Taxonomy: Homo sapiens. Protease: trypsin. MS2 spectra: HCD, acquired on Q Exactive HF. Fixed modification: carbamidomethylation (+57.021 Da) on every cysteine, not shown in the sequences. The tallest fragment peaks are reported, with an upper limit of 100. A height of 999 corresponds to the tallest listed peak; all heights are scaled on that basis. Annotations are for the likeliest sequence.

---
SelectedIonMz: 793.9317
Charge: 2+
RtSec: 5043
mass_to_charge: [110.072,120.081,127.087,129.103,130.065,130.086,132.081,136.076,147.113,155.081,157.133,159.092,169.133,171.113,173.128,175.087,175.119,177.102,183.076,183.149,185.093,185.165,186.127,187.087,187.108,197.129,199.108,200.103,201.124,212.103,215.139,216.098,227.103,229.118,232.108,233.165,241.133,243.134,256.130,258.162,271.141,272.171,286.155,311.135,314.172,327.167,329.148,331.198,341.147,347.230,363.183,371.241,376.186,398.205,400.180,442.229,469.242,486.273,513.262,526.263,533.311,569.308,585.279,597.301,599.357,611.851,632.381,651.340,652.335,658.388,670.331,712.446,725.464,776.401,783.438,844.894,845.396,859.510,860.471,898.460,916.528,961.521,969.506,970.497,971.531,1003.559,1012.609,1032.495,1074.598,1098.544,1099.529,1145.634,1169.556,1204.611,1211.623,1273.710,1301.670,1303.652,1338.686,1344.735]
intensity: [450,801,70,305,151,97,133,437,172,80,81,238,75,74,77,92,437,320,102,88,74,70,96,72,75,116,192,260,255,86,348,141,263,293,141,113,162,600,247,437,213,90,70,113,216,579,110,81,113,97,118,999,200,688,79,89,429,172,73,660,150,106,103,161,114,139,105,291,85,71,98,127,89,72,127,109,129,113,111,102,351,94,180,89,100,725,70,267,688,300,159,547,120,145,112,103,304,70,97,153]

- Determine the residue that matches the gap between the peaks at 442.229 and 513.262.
  gap=71.033; residue=alanine (A); residue mass=71.037

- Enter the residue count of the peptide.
  Its length is 15 residues.

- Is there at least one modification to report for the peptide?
  No.

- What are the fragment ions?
  175.12 y1 +R | 371.24 y3 +PV | 486.27 y4 +D | 599.36 y5 +L | 712.45 y6 +L | 859.51 y7 +F | 916.53 y8 +G | 1003.56 y9 +S | 1074.60 y10 +A | 1145.63 y11 +A | 1273.71 y12 +Q | 1344.74 y13 +A | 243.13 b2 +LE | 314.17 b3 +A | 442.23 b4 +Q | 513.26 b5 +A | 469.24 y4-NH3 | 970.50 b10-H2O | 215.14 a2 | 216.10 internal-ASG | 271.14 internal-AQA | 311.14 internal-EAQ-H2O | 329.15 internal-EAQ | 120.08 immonium F

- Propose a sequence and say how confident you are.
  * LEAQAASGFLLDPVR (very strong)

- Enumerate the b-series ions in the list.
  b2, b3, b4 and b5.

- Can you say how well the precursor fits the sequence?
  That is an error of +1.5 ppm, since the calculated m/z is 793.9305.

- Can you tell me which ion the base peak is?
  m/z 371.241 is labelled y3, which refers to the last 3 residues (PVR), charge 1+.